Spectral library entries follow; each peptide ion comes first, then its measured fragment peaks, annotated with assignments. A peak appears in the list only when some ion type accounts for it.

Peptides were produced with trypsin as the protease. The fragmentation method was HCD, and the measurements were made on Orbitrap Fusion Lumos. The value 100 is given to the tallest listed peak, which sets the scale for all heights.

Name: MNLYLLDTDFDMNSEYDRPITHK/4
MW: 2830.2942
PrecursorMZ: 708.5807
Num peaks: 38
110.072 10 immonium H
120.081 100 immonium F
129.103 14 y1-H2O
136.076 31 immonium Y
147.113 13 y1
246.092 41 b2
284.173 8 y2
314.100 14 internal DTD-H2O
332.110 12 internal DTD
359.176 38 b3
390.241 9 internal LYL
391.200 12 internal NLY
494.245 9 a4
504.284 13 internal NLYL
522.240 22 b4
607.330 12 a5
618.301 18 b5-NH3
623.317 19 y10^2
635.324 32 b5
671.831 10 y11-NH3^2
680.339 39 y11^2
731.381 9 b6-NH3
737.351 10 y12-NH3^2
745.860 52 y12^2
748.409 10 b6
751.460 12 y6
794.369 10 y13-H2O^2
794.863 13 y13-NH3^2
803.373 82 y13^2
863.437 13 b7
868.402 9 y14-NH3^2
876.907 61 y14^2
934.421 33 y15^2
984.945 17 y16^2
1033.454 13 y17-H2O^2
1042.459 23 y17^2
1079.515 12 b9
1089.996 8 y18-H2O^2
Chance of being right: 0.99

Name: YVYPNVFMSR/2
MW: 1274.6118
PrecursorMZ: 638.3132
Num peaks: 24
87.056 2 immonium N
104.053 2 immonium M
120.081 29 immonium F
136.076 94 immonium Y
175.119 7 y1
212.104 7 internal PN
233.129 4 internal YP-CO
235.145 100 a2
261.124 4 internal YP
262.152 3 y2
263.140 58 b2
311.173 5 internal PNV
393.193 5 y3
417.205 2 y7-NH3^2
425.717 32 y7^2
474.236 2 internal VYPN
498.735 2 y8-NH3^2
507.249 28 y8^2
540.262 15 y4
753.373 14 y6
833.403 2 y7-NH3
850.426 84 y7
1013.489 35 y8
1112.559 2 y9
Chance of being right: 0.99

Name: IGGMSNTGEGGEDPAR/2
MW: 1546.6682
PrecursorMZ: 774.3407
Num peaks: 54
104.053 6 immonium M
143.118 4 a2
171.113 11 b2
175.119 14 y1
202.083 3 internal SN
216.099 4 internal NT
219.080 3 internal MS
228.135 42 b3
246.091 3 internal GGM
246.157 2 y2
276.102 3 internal GMS
303.131 3 internal SNT
315.113 5 internal MSN-H2O
326.184 3 y3-NH3
331.181 7 a4
333.124 8 internal MSN
343.210 100 y3
359.176 4 b4
418.213 2 a5
428.198 3 b5-H2O
446.208 3 b5
458.237 14 y4
542.738 2 y11-H2O^2
543.229 5 b6-NH3
560.252 4 b6
586.253 3 y12-H2O^2
586.751 6 y12-NH3^2
587.280 3 y5
643.288 3 b7-H2O
644.299 10 y6
652.272 2 y13-NH3^2
661.297 4 b7
680.285 2 y14-H2O^2
680.781 3 y14-NH3^2
701.323 49 y7
708.796 3 y15-H2O^2
709.293 4 y15-NH3^2
717.801 2 y15^2
718.307 3 y15^2 iso1
765.339 6 prec-H2O^2
765.839 7 prec-H2O^2 iso1
830.364 15 y8
869.374 2 y9-H2O
887.387 65 y9
970.423 3 y10-H2O
988.435 35 y10
1084.467 2 y11-H2O
1085.458 5 y11-NH3
1102.477 21 y11
1171.499 3 y12-H2O
1172.488 5 y12-NH3
1189.509 33 y12
1205.476 2 b13
1434.592 3 y15
Chance of being right: 0.99

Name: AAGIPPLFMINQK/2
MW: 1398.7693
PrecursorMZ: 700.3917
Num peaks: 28
101.071 8 immonium Q
104.053 6 immonium M
115.087 12 a2
120.081 34 immonium F
129.103 40 y1-H2O
130.087 11 y1-NH3
143.082 18 b2
147.113 20 y1
200.103 55 b3
242.150 6 internal AGI
258.146 7 y2-NH3
268.166 5 internal GIP
285.193 66 a4
308.198 6 internal IPP
313.188 12 b4
389.216 8 y3
455.266 6 internal PPLF
495.777 14 y8^2
502.299 6 y4
535.791 5 y9-NH3^2
544.304 100 y9^2
586.307 11 internal PPLFM
633.341 7 y5
780.408 12 y6
893.490 7 y7
990.545 16 y8
1070.575 7 y9-NH3
1087.599 91 y9
Chance of being right: 0.99

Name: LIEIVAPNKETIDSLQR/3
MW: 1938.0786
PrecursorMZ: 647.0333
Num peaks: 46
143.118 12 internal VA-CO
171.113 5 internal VA
173.129 11 internal SL-CO
175.120 7 y1
185.165 6 internal IV-CO
187.145 6 internal TI-CO
197.129 6 internal TI-H2O
199.181 100 a2
201.124 6 internal SL
212.104 5 internal PN
213.160 5 internal IV
215.140 14 internal TI
227.176 41 b2
243.135 15 internal IE
258.146 13 internal KE
284.198 3 internal IVA
324.193 6 internal EIV-H2O
340.199 7 internal PNK
342.204 9 internal EIV
356.219 35 b3
413.241 4 internal EIVA
441.309 3 a4
455.288 5 internal IEIV
469.243 4 internal PNKE
469.304 9 b4
503.295 21 y4
545.301 3 y9^2
602.323 4 y10^2
618.323 24 y5
641.843 5 y11-H2O^2
642.337 7 y11-NH3^2
650.849 58 y11^2
677.362 3 y12-H2O^2
677.859 4 y12-NH3^2
686.367 47 y12^2
731.406 10 y6
735.902 33 y13^2
792.443 29 y14^2
832.455 12 y7
847.959 12 y15-H2O^2
848.460 14 y15-NH3^2
856.965 94 y15^2
913.507 8 y16^2
961.500 13 y8
1089.592 4 y9
1300.688 14 y11
Chance of being right: 0.99